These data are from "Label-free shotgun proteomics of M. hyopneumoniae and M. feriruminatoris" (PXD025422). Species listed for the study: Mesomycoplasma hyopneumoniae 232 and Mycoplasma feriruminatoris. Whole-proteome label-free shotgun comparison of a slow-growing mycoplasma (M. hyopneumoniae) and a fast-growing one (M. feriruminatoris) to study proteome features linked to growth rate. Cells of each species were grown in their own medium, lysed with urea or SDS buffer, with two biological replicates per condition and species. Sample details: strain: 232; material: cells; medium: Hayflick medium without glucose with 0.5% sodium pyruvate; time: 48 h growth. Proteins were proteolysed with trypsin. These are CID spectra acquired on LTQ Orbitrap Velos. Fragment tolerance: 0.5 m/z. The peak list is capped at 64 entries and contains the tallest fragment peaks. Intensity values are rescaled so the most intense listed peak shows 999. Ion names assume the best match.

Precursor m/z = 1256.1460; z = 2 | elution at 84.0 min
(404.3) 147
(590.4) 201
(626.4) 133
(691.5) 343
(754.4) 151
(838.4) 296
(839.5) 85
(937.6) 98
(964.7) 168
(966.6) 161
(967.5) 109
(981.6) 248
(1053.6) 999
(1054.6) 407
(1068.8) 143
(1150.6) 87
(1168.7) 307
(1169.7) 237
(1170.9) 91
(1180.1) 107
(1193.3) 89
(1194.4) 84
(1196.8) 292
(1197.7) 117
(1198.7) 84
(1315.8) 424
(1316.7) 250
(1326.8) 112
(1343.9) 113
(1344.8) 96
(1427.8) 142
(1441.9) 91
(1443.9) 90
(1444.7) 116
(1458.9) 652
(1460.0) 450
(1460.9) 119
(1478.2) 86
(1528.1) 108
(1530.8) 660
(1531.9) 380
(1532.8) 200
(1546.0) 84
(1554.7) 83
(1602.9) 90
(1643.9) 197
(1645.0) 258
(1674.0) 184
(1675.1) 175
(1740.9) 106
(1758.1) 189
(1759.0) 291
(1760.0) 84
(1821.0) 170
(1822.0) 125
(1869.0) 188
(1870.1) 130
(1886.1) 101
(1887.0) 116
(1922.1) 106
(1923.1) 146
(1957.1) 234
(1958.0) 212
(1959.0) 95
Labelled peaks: {"404.3": "y4", "590.4": "y6", "626.4": "b6", "691.5": "y7", "754.4": "b7", "838.4": "y8", "839.5": "y8 isotope", "964.7": "b9-NH3", "966.6": "y10", "967.5": "y10 isotope", "981.6": "b9", "1053.6": "y11", "1054.6": "y11 isotope", "1068.8": "b10", "1150.6": "y12-H2O", "1168.7": "y12", "1169.7": "y12 isotope", "1196.8": "b11", "1197.7": "b11 isotope", "1315.8": "y13", "1316.7": "y13 isotope", "1326.8": "b12-NH3", "1343.9": "b12", "1344.8": "b12 isotope", "1441.9": "b13-NH3", "1443.9": "y14", "1458.9": "b13", "1460.0": "b13 isotope", "1530.8": "y15", "1531.9": "y15 isotope", "1546.0": "b14", "1602.9": "b15", "1643.9": "y16", "1674.0": "b16", "1675.1": "b16 isotope", "1740.9": "y17-NH3", "1758.1": "y17", "1821.0": "b17", "1822.0": "b17 isotope", "1869.0": "y18-NH3", "1870.1": "y18-NH3 isotope", "1886.1": "y18", "1887.0": "y18 isotope", "1922.1": "b18", "1923.1": "b18 isotope", "1957.1": "y19", "1958.0": "y19 isotope"}
ID: KLEIAAQNLSQFDSGAFTGEISGK
How sure: 99%
Molecular formula: C110H175N29O38
Explained intensity: 83%
Backbone bonds with an ion: 15 of 23
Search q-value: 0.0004
Protein's organism: Mesomycoplasma hyopneumoniae
Order not fixed by the main ion series: K1-A5, G19-E20, I21-K24